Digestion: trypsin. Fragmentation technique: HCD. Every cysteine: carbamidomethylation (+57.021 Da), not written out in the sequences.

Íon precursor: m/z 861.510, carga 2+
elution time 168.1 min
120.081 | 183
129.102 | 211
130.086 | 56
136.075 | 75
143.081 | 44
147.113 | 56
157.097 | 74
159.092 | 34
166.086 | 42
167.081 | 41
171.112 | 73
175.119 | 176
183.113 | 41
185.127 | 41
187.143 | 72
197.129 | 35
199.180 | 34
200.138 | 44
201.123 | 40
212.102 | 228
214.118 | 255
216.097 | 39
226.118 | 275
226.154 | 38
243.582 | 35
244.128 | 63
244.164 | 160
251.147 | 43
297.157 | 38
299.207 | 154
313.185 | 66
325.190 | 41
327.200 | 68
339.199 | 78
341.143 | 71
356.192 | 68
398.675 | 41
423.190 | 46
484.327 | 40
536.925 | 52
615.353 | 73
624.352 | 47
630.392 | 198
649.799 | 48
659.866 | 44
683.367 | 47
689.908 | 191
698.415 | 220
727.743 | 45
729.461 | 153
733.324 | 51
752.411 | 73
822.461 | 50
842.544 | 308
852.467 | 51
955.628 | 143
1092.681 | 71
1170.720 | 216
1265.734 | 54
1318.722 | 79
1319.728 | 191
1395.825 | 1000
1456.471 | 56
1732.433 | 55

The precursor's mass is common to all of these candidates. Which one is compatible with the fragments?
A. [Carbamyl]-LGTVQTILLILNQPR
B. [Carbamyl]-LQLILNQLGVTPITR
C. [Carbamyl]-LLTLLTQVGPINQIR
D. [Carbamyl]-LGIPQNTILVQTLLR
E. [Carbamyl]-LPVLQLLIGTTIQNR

Answer: D
Matched b and y ions per candidate: 3 for A, 2 for B, 2 for C, 11 for D and 2 for E.

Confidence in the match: 99%
Peak annotations: a1 at 129.102, b1 at 157.097, GI internal at 171.112, y1 at 175.119, b2 at 214.118, NT internal at 216.097, PQ internal at 226.118, a3 at 299.207, b3 at 327.200, IPQ internal at 339.199, y4-H2O at 484.327, y5 at 630.392, y12-NH3++ at 689.908, y12++ at 698.415, y6 at 729.461, y7 at 842.544, y8 at 955.628, y10 at 1170.720, y12 at 1395.825